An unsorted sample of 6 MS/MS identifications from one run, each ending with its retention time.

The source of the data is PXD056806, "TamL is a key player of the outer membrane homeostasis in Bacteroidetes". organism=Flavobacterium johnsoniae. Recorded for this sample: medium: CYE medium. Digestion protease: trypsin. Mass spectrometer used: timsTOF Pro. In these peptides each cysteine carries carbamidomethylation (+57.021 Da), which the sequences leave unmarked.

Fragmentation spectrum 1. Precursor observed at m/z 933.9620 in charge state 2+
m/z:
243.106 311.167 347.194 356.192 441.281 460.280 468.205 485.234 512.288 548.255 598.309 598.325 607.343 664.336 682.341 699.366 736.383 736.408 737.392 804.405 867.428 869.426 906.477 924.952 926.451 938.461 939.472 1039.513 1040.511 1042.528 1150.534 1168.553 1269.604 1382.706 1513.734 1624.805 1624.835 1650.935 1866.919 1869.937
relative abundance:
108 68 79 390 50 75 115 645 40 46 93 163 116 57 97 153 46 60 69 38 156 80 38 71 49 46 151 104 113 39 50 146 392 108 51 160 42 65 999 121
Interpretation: NQLEITETAMEFLAEK
Match probability: 99%
Peak identities: 347.194 = y3+, 460.280 = y4+, 607.343 = y5+, 736.383 = y6+, 867.428 = y7+, 938.461 = y8+, 1039.513 = y9+, 1168.553 = y10+, 1269.604 = y11+, 1382.706 = y12+, 1624.805 = y14+, 243.106 = b2+, 356.192 = b3+, 485.234 = b4+, 598.325 = b5+, 699.366 = b6+, 1150.534 = y10-H2O+, 804.405 = y14-NH3++, 468.205 = b4-NH3+, 682.341 = b6-NH3+, 924.952 = parent-H2O++, 1866.919 = parent+, 1040.511 = y9+ isotope
tR = 79.3 min

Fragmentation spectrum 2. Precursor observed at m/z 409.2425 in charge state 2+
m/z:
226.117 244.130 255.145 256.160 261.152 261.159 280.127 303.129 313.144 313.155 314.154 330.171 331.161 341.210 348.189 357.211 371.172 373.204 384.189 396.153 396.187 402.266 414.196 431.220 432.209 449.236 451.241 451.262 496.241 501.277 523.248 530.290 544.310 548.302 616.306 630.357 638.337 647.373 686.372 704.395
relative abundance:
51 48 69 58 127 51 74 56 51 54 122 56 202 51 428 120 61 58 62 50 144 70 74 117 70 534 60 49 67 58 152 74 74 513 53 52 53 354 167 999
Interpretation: IGVVTSNK
Match probability: 99%
Peak identities: 261.159 = y2+, 348.189 = y3+, 449.236 = y4+, 548.302 = y5+, 647.373 = y6+, 704.395 = y7+, 244.130 = y2-NH3+, 331.161 = y3-NH3+, 431.220 = y4-H2O+, 432.209 = y4-NH3+, 530.290 = y5-H2O+, 303.129 = int TSN, 357.211 = int GVVT
tR = 13.6 min

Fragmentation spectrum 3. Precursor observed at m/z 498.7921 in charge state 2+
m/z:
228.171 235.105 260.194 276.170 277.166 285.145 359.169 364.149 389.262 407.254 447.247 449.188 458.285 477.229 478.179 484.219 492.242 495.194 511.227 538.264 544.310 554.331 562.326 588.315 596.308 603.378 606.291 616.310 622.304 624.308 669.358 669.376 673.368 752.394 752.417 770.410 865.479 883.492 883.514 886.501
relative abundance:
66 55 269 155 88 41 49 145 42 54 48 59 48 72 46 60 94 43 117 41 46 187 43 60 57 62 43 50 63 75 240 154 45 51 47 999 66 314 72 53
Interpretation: ILTDFFKL
Match probability: 99%
Peak identities: 260.194 = y2+, 554.331 = y4+, 669.358 = y5+, 770.410 = y6+, 883.492 = y7+, 865.479 = b7+, 752.394 = y6-H2O+, 276.170 = int FK, 364.149 = int TDF, 477.229 = int LTDF, 538.264 = int DFFK
tR = 79.0 min

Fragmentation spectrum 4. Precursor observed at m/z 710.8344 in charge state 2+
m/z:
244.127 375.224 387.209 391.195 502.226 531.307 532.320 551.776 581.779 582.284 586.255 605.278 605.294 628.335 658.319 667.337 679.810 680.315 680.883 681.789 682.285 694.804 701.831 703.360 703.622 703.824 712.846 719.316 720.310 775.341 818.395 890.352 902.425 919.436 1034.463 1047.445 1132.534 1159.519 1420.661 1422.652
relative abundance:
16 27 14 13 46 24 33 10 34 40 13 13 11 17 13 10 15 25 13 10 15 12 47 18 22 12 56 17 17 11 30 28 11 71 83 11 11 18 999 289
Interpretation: [Gln->pyro-Glu]-QFKDTDGDGVIDK
Match probability: 99%
Peak identities: 375.224 = y3+, 531.307 = y5+, 703.360 = y7+, 818.395 = y8+, 919.436 = y9+, 1034.463 = y10+, 581.779 = y11++, 387.209 = b3+, 502.226 = b4+, 775.341 = b7+, 890.352 = b8+, 1159.519 = b11+, 244.127 = y2-H2O+, 628.335 = y6-H2O+, 902.425 = y9-NH3+, 586.255 = b5-NH3+, 701.831 = parent-H2O++, 1420.661 = parent+, 391.195 = int FKD, 582.284 = y11++ isotope
tR = 39.4 min

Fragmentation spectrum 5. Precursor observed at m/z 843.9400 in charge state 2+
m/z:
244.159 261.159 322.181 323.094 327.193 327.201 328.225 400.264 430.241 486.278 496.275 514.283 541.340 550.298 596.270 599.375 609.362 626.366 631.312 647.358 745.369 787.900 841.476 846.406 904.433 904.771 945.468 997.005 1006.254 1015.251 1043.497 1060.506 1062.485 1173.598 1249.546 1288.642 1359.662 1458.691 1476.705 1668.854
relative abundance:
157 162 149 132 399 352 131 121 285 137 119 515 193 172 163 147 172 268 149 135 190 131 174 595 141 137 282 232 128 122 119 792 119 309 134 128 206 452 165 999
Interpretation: LLTADIDVTNNSWPK
Match probability: 99%
Peak identities: 430.241 = y3+, 631.312 = y5+, 745.369 = y6+, 846.406 = y7+, 945.468 = y8+, 1060.506 = y9+, 1173.598 = y10+, 1288.642 = y11+, 1359.662 = y12+, 328.225 = b3+, 514.283 = b5+, 841.476 = b8+, 1043.497 = y9-NH3+, 496.275 = b5-H2O+, 609.362 = b6-H2O+
tR = 69.6 min

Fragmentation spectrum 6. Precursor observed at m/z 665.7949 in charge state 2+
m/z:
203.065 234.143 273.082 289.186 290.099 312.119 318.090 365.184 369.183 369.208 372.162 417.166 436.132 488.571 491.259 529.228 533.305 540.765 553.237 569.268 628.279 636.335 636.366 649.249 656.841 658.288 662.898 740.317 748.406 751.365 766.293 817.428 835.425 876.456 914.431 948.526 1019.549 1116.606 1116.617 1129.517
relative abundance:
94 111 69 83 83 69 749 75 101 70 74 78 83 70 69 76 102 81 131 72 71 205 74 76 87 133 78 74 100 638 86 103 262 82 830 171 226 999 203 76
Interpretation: SDDVYDLASMSK
Match probability: 99%
Peak identities: 234.143 = y2+, 365.184 = y3+, 636.335 = y6+, 751.365 = y7+, 914.431 = y8+, 203.065 = b2+, 318.090 = b3+, 417.166 = b4+, 290.099 = a3+
tR = 52.9 min